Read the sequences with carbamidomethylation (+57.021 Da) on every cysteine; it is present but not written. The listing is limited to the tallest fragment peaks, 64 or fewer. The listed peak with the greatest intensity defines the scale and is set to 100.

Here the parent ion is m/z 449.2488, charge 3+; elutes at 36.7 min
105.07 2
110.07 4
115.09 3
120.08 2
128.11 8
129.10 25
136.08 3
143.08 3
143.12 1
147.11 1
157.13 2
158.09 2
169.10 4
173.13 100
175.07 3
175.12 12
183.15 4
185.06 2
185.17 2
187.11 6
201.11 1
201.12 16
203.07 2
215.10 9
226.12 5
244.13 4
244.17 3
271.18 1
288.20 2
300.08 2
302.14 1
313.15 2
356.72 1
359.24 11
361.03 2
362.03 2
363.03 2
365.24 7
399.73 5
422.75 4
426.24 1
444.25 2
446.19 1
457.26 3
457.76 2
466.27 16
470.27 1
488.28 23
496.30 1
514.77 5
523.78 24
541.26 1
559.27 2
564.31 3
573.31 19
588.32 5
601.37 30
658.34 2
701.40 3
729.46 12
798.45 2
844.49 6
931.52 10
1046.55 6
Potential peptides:
  SIVDSDKLEALR (99%)
Mods: none
Elemental formula: C57H100N16O21
Precursor error: -0.2 ppm
Matched intensity: 76%
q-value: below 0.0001
Precursor neutral mass: 1344.725 Da
Peak labels: y1-NH3 at 158.09, a2 at 173.13, internal DS-CO at 175.07, y1 at 175.12, internal DS-H2O at 185.06, internal VD-CO at 187.11, b2 at 201.12, internal DS at 203.07, internal VD at 215.10, internal DK at 244.13, y2-NH3 at 271.18, y2 at 288.20, internal VDS at 302.14, y6-NH3²⁺ at 356.72, y3 at 359.24, y6²⁺ at 365.24, y7²⁺ at 422.75, internal SDKL at 444.25, internal DSDK at 446.19, y8-H2O²⁺ at 457.26, y8²⁺ at 466.27, y4-H2O at 470.27, y4 at 488.28, y9-H2O²⁺ at 514.77, y9²⁺ at 523.78, y10-H2O²⁺ at 564.31, y10²⁺ at 573.31, y5 at 601.37, y6 at 729.46, y7 at 844.49, y8 at 931.52, y9 at 1046.55

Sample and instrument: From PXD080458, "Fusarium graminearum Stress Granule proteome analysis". The sample is from Fusarium graminearum. Conditions of this sample: extract: stress granule-enriched fraction. Digestion of the proteins employed trypsin. Data were collected on Q Exactive.